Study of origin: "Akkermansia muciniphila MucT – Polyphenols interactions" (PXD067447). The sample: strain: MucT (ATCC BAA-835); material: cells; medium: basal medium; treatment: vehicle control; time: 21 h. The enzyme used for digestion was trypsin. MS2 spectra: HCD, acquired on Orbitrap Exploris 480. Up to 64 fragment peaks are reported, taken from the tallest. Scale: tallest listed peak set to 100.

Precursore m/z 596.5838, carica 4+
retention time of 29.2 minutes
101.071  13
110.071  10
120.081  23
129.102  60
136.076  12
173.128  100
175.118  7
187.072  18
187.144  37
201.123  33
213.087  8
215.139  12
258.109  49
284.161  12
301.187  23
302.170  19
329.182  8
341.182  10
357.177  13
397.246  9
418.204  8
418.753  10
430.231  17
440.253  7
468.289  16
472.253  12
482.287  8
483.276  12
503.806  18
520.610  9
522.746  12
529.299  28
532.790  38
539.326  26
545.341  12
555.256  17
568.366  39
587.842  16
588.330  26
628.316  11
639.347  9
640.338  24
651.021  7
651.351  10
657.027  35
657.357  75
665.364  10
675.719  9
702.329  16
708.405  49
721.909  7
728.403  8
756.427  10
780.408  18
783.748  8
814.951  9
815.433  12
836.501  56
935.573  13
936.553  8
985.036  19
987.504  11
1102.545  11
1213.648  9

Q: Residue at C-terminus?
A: Lysine, written K.

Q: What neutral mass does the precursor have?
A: Taking the proton mass 1.00728 off the m/z and then multiplying by 4 gives 2382.306 Da.

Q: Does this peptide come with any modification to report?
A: Reportable modification: yes; deamidation on N13.

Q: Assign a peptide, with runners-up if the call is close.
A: SITLPDKVTVKVN(+0.98)GSSVQVEGPK - 95%

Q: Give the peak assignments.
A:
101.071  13 imm(Q)
110.071  10 ?
120.081  23 ?
129.102  60 y1-H2O
136.076  12 ?
173.128  100 a2
175.118  7 ?
187.072  18 internal EG
187.144  37 internal IT-CO
201.123  33 b2
213.087  8 internal PD
215.139  12 internal IT
258.109  49 ?
284.161  12 b3-H2O
301.187  23 y3
302.170  19 b3
329.182  8 y6++
341.182  10 internal PDK
357.177  13 internal QVE
397.246  9 b4-H2O
418.204  8 ?
418.753  10 b8-H2O++
430.231  17 y4
440.253  7 internal PDKV
468.289  16 ?
472.253  12 ?
482.287  8 ?
483.276  12 ?
503.806  18 ?
520.610  9 ?
522.746  12 ?
529.299  28 y5
532.790  38 ?
539.326  26 ?
545.341  12 ?
555.256  17 ?
568.366  39 ?
587.842  16 ?
588.330  26 ?
628.316  11 ?
639.347  9 y6-H2O
640.338  24 y6-NH3
651.021  7 ?
651.351  10 ?
657.027  35 y19+++
657.357  75 y6
665.364  10 ?
675.719  9 ?
702.329  16 ?
708.405  49 ?
721.909  7 ?
728.403  8 y21+++
756.427  10 y7
780.408  18 ?
783.748  8 ?
814.951  9 y16++
815.433  12 ?
836.501  56 ?
935.573  13 ?
936.553  8 ?
985.036  19 y19++
987.504  11 y10
1102.545  11 y11
1213.648  9 ?